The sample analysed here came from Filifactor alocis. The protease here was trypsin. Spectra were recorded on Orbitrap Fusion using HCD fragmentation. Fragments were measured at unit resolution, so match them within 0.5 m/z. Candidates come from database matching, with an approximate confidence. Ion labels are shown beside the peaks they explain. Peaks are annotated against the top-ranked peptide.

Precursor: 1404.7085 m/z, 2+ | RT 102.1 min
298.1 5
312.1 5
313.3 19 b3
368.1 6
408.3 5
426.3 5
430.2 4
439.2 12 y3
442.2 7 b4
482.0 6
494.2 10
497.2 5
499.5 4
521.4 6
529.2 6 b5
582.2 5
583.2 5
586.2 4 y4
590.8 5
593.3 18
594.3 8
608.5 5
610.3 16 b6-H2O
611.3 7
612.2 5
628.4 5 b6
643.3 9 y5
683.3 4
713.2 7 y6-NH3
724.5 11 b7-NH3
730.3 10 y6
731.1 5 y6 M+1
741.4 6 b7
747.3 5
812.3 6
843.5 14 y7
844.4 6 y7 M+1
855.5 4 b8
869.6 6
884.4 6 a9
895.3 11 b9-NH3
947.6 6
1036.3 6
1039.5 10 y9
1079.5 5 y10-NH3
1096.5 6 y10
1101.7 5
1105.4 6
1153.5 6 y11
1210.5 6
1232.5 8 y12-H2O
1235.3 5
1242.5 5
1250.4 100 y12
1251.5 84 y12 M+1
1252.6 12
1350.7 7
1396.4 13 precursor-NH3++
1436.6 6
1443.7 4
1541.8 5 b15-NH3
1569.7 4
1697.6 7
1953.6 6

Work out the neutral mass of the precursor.
2807.402 Da, found by subtracting 1.00728 from the m/z and multiplying the difference by 2.

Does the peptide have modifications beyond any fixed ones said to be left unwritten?
No modifications to list.

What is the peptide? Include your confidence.
QAIESVINGSIEMSVPGGPVLSGFYEK (0.99)

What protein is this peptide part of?
TRAP transporter solute receptor, DctP family (HMPREF0389_00949, D6GQH4), residues 83 to 109.

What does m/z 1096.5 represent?
The peak at m/z 1096.5 is assigned to y10, which represents the last 10 residues (GPVLSGFYEK), charge 1+.

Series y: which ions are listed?
y3, y4, y5, y6, y7, y9, y10, y11 and y12.

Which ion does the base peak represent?
The peak at m/z 1250.4 belongs to y12, i.e. the last 12 residues (PGGPVLSGFYEK), charge 1+.